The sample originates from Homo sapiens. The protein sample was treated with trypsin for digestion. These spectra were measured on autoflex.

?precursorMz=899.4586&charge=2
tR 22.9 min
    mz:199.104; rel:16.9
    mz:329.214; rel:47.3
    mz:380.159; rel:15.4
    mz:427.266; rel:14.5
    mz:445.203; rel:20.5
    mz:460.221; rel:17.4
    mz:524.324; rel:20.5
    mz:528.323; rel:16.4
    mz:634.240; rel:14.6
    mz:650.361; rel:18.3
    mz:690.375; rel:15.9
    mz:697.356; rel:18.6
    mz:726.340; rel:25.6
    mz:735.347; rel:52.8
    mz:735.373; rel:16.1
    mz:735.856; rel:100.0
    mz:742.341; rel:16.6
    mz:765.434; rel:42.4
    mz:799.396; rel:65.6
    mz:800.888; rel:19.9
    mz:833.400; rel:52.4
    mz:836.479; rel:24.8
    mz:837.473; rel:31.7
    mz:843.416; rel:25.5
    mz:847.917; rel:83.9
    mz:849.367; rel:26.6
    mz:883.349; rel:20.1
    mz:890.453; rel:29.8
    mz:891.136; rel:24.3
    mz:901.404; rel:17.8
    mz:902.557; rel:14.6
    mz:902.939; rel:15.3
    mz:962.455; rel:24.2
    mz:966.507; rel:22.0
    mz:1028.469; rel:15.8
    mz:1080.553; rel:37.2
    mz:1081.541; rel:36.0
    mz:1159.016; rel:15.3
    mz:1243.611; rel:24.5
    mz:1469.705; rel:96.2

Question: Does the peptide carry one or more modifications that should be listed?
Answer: No modification to report.

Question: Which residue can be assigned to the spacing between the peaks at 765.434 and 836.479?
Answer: A residue mass of 71.037, that of alanine (A), matches the observed gap of 71.045.

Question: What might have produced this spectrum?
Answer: ISKPEYDEAGPSIVHR
Probability: 0.99
Other candidates: nothing close

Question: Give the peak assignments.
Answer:
* 524.324 = y4
* 765.434 = y7 +GPS
* 836.479 = y8 +A
* 1080.553 = y10 +DE
* 1243.611 = y11 +Y
* 1469.705 = y13 +PE
* 735.347 = y13²⁺
* 799.396 = y14²⁺ +K
* 329.214 = b3 +ISK
* 833.400 = b7
* 962.455 = b8 +E
* 726.340 = y13-H2O²⁺
* 735.373 = b14-NH3²⁺
* 890.453 = precursor-H2O²⁺

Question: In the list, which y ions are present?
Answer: y4, y7, y8, y10, y11, y13 and y14.

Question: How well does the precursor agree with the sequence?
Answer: The m/z should be 899.4601 in theory, so the error is -1.7 ppm.